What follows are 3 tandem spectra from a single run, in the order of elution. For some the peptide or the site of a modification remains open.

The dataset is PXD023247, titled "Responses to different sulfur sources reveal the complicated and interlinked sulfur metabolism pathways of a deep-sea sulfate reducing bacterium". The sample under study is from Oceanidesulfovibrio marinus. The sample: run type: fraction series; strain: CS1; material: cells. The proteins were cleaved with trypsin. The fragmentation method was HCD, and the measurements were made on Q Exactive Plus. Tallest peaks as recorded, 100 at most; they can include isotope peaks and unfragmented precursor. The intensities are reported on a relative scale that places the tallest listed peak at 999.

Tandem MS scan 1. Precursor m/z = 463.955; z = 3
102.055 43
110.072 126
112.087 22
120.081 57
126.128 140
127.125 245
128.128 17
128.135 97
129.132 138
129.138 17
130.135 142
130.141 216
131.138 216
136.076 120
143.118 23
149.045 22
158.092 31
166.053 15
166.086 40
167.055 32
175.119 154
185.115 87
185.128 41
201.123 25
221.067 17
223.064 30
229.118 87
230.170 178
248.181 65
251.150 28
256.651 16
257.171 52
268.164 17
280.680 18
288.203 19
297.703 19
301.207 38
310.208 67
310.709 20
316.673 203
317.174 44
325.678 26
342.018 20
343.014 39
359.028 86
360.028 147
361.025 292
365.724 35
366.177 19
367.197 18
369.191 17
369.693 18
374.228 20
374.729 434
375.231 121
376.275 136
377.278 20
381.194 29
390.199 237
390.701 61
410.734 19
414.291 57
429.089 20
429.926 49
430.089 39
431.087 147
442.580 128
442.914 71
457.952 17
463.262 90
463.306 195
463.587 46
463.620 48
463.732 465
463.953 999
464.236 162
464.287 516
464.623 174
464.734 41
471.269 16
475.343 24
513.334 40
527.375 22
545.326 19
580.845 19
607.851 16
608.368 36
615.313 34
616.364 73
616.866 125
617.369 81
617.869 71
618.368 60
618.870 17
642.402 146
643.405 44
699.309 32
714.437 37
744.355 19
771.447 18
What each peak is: 102.055 is imm. E; 112.087 is imm. R-NH3; 126.128 is reporter ion; 127.125 is reporter ion; 128.128 is reporter ion; 128.135 is reporter ion; 129.132 is reporter ion; 129.138 is reporter ion; 130.135 is reporter ion; 130.141 is reporter ion; 131.138 is reporter ion; 158.092 is y1-NH3+; 175.119 is y1+; 230.170 is intact tag; 301.207 is b1+; 310.208 is y3++; 310.709 is y3++ 13C; 365.724 is y4-H2O++; 374.729 is y4++; 375.231 is y4++ 13C; 414.291 is b2+; 457.952 is precursor-H2O+++; 463.953 is precursor+++; 464.287 is precursor+++ 13C; 464.623 is precursor+++ 13C2; 527.375 is b3+; 545.326 is y7++; 608.368 is b7++; 642.402 is b4+; 643.405 is b4+ 13C; 771.447 is b5+
Best hit: (tmt)-AILDESK(tmt)R
Estimated confidence: 60%
Competing matches: anything else (confidence 40%)

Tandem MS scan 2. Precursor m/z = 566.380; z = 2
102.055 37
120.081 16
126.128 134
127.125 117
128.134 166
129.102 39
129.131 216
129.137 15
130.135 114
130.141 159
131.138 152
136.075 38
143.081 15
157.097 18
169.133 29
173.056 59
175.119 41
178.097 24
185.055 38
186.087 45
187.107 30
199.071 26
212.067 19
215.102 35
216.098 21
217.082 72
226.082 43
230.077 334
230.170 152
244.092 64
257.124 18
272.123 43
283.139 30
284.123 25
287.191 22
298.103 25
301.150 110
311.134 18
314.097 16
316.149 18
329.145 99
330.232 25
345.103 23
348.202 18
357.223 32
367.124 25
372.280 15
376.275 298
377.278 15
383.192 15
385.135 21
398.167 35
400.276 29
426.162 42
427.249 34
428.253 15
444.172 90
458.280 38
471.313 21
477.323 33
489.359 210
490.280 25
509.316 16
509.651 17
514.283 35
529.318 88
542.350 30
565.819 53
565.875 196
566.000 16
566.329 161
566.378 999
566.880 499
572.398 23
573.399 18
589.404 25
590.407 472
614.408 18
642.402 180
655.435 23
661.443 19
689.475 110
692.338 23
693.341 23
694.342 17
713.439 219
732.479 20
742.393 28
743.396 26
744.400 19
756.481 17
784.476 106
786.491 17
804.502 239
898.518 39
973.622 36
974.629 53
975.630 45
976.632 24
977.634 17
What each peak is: 126.128 is reporter ion; 127.125 is reporter ion; 128.134 is reporter ion; 129.131 is reporter ion; 129.137 is reporter ion; 130.135 is reporter ion; 130.141 is reporter ion; 131.138 is reporter ion; 230.170 is intact tag; 287.191 is b1+; 372.280 is a2+; 376.275 is y1+; 377.278 is y1+ 13C; 400.276 is b2+; 471.313 is b3+; 477.323 is y2+; 542.350 is b4+; 566.378 is precursor++; 566.880 is precursor++ 13C; 572.398 is y3-H2O+; 590.407 is y3+; 655.435 is b5+; 661.443 is y4+; 732.479 is y5+; 756.481 is b6+
Best hit: (tmt)-GLAAITK(tmt)
Estimated confidence: 75%
Competing matches: (tmt)-VAAALTK(tmt) (confidence 5%); anything else (confidence 20%)
More than one sequence is compatible with the scan.
Further peaks fit a co-eluting peptide: (tmt)-IDALAANES [z=2] - 458.280 is b2+; 529.318 is b3+; 642.402 is b4+; 713.439 is b5+; 784.476 is b6+; 898.518 is b7+

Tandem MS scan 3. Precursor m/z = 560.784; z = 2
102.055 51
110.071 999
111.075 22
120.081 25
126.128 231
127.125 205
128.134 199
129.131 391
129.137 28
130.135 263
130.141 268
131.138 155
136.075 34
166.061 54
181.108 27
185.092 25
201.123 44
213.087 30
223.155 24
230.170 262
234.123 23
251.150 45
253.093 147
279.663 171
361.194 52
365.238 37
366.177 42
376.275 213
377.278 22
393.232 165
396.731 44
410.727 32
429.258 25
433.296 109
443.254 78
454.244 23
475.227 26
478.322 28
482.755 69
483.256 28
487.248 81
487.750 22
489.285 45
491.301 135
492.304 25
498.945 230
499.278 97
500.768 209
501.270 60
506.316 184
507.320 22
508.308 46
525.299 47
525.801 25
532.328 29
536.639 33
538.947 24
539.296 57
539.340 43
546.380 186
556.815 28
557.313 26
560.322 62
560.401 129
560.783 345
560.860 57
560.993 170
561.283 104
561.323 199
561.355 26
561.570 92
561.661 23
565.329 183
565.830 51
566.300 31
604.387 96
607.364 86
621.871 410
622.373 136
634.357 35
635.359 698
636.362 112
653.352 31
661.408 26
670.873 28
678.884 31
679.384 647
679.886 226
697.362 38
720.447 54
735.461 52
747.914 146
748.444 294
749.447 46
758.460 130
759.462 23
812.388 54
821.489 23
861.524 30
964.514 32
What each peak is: none made
Best hit: no peptide assigned
Several fragments fit a peptide of similar m/z: (tmt)-YIEIHDINTRPDLGK(tmt) [z=4] - 376.275 is y1+; 433.296 is y2+; 506.316 is b2+; 546.380 is y3+; 635.359 is b3+; 661.408 is y4+; 748.444 is b4+; 758.460 is y5+